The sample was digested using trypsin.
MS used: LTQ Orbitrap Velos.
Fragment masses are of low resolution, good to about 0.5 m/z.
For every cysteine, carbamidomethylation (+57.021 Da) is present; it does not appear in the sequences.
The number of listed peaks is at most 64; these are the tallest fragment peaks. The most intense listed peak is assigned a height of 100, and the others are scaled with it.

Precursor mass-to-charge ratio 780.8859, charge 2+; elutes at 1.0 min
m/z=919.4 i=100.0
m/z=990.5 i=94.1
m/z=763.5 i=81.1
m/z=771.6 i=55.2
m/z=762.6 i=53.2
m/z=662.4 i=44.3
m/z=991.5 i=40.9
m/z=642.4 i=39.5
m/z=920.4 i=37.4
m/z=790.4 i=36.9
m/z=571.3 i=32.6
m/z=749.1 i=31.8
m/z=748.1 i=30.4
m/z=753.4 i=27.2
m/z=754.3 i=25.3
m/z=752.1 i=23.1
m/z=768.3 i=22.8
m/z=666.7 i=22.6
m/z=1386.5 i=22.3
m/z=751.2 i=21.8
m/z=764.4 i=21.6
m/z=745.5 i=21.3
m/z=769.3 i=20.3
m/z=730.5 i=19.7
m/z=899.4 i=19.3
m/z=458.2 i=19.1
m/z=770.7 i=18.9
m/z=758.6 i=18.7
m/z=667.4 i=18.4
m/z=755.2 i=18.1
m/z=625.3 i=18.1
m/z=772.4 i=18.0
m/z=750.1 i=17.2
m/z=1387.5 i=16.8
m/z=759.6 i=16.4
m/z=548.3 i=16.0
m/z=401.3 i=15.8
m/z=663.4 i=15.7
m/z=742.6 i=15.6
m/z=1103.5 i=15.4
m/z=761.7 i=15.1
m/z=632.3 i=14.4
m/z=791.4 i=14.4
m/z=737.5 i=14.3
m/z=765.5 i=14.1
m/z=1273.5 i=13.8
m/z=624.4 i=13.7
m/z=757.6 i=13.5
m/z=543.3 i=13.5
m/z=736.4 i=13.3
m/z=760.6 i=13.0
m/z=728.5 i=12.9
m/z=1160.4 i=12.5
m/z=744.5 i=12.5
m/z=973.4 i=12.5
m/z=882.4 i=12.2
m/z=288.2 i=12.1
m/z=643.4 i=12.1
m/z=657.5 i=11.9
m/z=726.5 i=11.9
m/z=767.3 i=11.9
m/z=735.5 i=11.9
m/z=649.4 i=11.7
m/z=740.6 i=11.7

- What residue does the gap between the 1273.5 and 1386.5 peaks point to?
  A residue mass of 113.1, that of leucine or isoleucine (L/I), matches the observed gap of 113.0.

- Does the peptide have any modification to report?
  Modified: yes (oxidation on M10).

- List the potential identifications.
  DLNDLAEQNM[Oxidation]ILR
Assignment confidence: secure, 99%

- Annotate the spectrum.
  - y2, 288.2
- y3, 401.3
- b4, 458.2
- a5, 543.3
- y4, 548.3
- b5, 571.3
- b6-H2O, 624.4
- b6-NH3, 625.3
- b6, 642.4
- b6 M+1, 643.4
- y5, 662.4
- y5 M+1, 663.4
- b7-H2O, 753.4
- p-H2O²⁺, 771.6
- y6, 790.4
- y6 M+1, 791.4
- b8-NH3, 882.4
- b8, 899.4
- y7, 919.4
- y7 M+1, 920.4
- y8-NH3, 973.4
- y8, 990.5
- y8 M+1, 991.5
- y9, 1103.5
- b10, 1160.4
- b11, 1273.5
- b12, 1386.5
- b12 M+1, 1387.5

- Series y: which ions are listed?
  y2, y3, y4, y5, y6, y7, y8 and y9.

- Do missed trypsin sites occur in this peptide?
  None.

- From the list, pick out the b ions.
  b4, b5, b6, b8, b10, b11 and b12.